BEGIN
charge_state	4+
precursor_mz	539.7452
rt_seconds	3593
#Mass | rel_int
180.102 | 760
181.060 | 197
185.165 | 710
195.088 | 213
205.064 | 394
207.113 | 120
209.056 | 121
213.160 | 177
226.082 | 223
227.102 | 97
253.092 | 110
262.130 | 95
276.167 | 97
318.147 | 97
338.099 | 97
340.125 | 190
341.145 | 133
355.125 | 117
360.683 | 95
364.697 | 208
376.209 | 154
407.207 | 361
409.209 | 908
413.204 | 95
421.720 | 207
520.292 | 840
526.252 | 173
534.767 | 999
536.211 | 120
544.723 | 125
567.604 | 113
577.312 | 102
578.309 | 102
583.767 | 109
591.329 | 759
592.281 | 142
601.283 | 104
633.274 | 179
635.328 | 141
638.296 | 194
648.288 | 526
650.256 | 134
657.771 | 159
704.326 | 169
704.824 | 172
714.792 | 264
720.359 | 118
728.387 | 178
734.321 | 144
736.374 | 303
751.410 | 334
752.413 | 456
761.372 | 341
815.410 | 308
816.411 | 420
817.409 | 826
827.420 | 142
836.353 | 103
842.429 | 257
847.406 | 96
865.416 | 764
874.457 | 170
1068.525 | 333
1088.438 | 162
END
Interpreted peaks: 276.167 is y2, 407.207 is y3, 520.292 is y4, 591.329 is y5, 728.387 is y6, 364.697 is y6^2, 842.429 is y7, 421.720 is y7^2, 1068.525 is y9, 534.767 is y9^2, 592.281 is y10^2, 704.326 is y12^2, 567.604 is y15^3, 601.283 is y16^3, 226.082 is b2, 355.125 is b3, 650.256 is b6, 836.353 is b8, 1088.438 is b10, 544.723 is b10^2, 657.771 is b12^2, 714.792 is b13^2, 413.204 is y7-NH3^2, 526.252 is y9-NH3^2, 583.767 is y10-NH3^2, 209.056 is b2-NH3, 338.099 is b3-NH3, 536.211 is b10-NH3^2, 340.125 is int. SHD, 341.145 is int. PEN, 704.824 is y12^2 13C
Proposed peptide: (-17.03)-QNETGHVSHDPENHALMTR (99%)
Modified residues: cyclisation to pyroglutamate on the N-terminus
Elemental formula: C88H134N30O32S
Monoisotopic mass: 2154.9501 Da
Share of listed intensity explained: 43%
Protein's organism: Chlorobaculum tepidum
Precursor neutral mass: 2154.952 Da
Order taken from the database: Q1-N2, G5-H6, P11-E12, T18-R19
Likely also present: VIETGQFQR [z=2] - 213.160 is b2, 578.309 is y4, 635.328 is y5, 736.374 is y6, 865.416 is y7

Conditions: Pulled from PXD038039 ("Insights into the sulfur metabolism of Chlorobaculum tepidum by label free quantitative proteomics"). The sample under study is from Chlorobaculum tepidum TLS. The sample: material: whole cell lysate; time: 20 hours post incubation. Protease for the digest: trypsin. These are HCD spectra.